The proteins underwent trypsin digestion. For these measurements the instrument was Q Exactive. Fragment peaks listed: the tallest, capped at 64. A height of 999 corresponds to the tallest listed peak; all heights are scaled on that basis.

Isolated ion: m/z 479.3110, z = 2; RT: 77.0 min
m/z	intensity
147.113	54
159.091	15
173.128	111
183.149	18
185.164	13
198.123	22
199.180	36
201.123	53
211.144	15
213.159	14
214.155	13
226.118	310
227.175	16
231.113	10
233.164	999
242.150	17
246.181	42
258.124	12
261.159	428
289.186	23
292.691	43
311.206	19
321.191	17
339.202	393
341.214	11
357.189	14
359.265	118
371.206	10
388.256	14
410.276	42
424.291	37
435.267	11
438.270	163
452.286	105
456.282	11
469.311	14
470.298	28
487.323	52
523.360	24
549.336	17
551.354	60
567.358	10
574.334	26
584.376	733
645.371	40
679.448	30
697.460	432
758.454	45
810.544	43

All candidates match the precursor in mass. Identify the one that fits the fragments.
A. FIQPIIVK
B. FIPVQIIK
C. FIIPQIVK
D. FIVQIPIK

Best fit: C

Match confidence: 0.99
Ion assignments: 147.11 is y1 | 246.18 is y2 | 359.27 is y3 | 487.32 is y4 | 584.38 is y5 | 292.69 is y5++ | 697.46 is y6 | 810.54 is y7 | 261.16 is b2 | 469.31 is y4-H2O | 233.16 is a2 | 183.15 is int IP-CO | 185.16 is int IV-CO | 198.12 is int PQ-CO | 199.18 is int II-CO | 211.14 is int IP | 213.16 is int IV | 214.16 is int QI-CO | 226.12 is int PQ | 227.18 is int II | 242.15 is int QI | 339.20 is int IPQ | 438.27 is int PQIV | 452.29 is int IIPQ